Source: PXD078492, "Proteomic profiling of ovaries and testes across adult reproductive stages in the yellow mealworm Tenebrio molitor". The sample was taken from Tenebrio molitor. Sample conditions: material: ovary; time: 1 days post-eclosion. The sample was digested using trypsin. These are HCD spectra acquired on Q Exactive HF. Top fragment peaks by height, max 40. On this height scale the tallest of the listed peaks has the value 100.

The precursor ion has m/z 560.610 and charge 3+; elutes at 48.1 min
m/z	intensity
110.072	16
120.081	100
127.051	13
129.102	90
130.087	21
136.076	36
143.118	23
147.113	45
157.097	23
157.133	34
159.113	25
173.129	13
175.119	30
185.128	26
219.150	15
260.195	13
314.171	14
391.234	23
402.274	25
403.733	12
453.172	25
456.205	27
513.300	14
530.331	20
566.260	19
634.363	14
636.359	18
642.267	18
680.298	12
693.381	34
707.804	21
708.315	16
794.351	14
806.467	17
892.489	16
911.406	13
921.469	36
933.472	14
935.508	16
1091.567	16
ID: VGSDETGLGTEDKPFK
Match probability: 90%
Molecular formula: C72H114N18O28 | Calculated mass: 1678.8050 Da | Bonds covered: 5 of 15 | Protein match: Asparagine--tRNA ligase, cytoplasmic (GEV33_011388, A0A8J6H428) | Position in protein: 16-31 | Species: Tenebrio molitor | Observed mass: 1678.808 Da
Explained peaks: 120.081: imm(F) | 129.102: a2 | 130.087: y1-NH3 | 147.113: y1 | 157.097: b2 | 391.234: y3 | 921.469: y8 | 1091.567: y10